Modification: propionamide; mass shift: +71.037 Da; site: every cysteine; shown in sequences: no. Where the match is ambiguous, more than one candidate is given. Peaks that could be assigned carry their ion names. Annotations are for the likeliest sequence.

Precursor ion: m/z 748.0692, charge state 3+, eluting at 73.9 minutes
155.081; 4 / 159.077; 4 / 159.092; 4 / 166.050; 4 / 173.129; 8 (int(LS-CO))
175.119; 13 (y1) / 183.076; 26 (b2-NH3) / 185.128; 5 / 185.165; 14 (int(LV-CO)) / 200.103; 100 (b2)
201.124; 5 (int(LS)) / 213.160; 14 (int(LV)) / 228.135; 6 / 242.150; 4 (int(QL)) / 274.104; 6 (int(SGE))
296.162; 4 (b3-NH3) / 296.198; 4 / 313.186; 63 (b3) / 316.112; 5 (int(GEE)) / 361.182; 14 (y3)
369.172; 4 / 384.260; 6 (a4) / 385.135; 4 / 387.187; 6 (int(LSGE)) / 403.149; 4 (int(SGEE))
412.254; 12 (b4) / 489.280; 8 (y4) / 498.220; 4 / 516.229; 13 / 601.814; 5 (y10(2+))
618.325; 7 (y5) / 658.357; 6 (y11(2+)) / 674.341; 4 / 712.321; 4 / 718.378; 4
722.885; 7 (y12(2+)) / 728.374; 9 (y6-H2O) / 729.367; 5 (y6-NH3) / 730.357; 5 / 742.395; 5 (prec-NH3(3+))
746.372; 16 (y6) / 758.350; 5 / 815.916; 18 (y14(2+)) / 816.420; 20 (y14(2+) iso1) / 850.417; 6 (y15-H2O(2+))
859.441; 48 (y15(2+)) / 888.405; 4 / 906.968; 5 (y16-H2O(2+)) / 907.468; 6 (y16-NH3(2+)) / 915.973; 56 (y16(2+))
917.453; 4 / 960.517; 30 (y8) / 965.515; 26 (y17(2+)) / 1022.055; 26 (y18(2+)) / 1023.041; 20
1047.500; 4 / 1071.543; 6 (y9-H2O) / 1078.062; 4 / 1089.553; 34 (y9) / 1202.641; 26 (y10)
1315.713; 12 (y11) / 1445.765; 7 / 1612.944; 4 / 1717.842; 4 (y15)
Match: AQLVLSGEELLETLQEKGER
Match probability: 0.99
PTMs: none | Chemical formula: C96H164N26O35 | Monoisotopic mass: 2241.1852 Da | Protein match: Glutamate--cysteine ligase (GCLC, A0A3Q1MN33) | Taxon: Bos taurus

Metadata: Organism of origin: Bos taurus. Experimental condition: strain: German Holstein; material: kidney cortex and medulla; medium: total mixed ration, 15% crude protein. The sample was digested using trypsin. MS instrument: Q Exactive HF.